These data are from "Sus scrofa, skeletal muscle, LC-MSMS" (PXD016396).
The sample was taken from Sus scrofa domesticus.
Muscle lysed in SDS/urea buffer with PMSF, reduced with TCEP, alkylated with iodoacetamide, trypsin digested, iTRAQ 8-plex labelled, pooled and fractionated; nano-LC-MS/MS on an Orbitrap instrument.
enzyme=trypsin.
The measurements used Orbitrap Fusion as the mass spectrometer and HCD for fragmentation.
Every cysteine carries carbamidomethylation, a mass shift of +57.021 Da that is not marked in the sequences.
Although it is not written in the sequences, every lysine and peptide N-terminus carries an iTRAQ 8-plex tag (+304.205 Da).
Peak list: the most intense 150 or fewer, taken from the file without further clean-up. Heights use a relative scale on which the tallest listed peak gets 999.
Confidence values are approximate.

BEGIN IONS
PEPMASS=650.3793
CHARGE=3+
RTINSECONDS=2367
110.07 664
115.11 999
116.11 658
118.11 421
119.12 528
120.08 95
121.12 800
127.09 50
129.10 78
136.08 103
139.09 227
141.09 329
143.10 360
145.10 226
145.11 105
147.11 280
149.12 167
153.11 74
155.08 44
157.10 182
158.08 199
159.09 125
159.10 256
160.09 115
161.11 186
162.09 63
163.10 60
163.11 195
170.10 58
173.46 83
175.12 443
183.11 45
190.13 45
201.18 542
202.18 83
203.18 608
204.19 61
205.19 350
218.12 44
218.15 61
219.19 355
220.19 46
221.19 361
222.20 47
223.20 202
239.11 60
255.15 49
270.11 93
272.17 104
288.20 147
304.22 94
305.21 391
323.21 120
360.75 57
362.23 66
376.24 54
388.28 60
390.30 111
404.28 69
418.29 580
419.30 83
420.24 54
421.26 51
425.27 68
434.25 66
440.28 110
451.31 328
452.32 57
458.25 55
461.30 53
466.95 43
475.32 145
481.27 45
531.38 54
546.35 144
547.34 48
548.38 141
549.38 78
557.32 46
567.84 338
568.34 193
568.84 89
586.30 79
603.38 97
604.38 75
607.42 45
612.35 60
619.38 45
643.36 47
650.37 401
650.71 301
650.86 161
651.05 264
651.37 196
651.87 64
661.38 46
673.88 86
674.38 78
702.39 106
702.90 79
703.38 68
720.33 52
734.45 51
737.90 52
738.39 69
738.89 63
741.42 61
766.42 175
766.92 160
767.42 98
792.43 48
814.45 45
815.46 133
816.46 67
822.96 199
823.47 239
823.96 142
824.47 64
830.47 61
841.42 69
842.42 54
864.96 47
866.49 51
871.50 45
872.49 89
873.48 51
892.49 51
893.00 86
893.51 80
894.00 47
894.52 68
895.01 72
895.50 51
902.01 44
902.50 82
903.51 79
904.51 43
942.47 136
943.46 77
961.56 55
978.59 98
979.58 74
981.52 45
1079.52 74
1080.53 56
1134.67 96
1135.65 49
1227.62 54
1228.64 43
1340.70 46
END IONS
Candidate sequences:
1. LGAGPDGVEEIKR 99%
Modifications: only the fixed ones; Calculated monoisotopic mass: 1948.1203 Da; Mass error: -2.2 ppm
What each peak is: 115.11 is reporter ion, 116.11 is reporter ion, 118.11 is reporter ion, 119.12 is reporter ion, 121.12 is reporter ion, 175.12 is y1, 270.11 is internal GPD, 360.75 is y3²⁺, 390.30 is a1, 418.29 is b1, 425.27 is y4²⁺, 475.32 is b2, 546.35 is b3, 567.84 is y7²⁺, 568.34 is y7²⁺ 13C, 568.84 is y7²⁺ 13C2, 603.38 is b4, 604.38 is b4 13C, 607.42 is y2, 650.37 is precursor³⁺, 650.71 is precursor³⁺ 13C, 651.05 is precursor³⁺ 13C2, 673.88 is y9²⁺, 674.38 is y9²⁺ 13C, 702.39 is y10²⁺, 737.90 is y11²⁺, 766.42 is y12²⁺, 766.92 is y12²⁺ 13C, 767.42 is y12²⁺ 13C2, 815.46 is b6, 816.46 is b6 13C, 872.49 is b7, 961.56 is y5-NH3, 978.59 is y5, 979.58 is y5 13C, 1134.67 is y7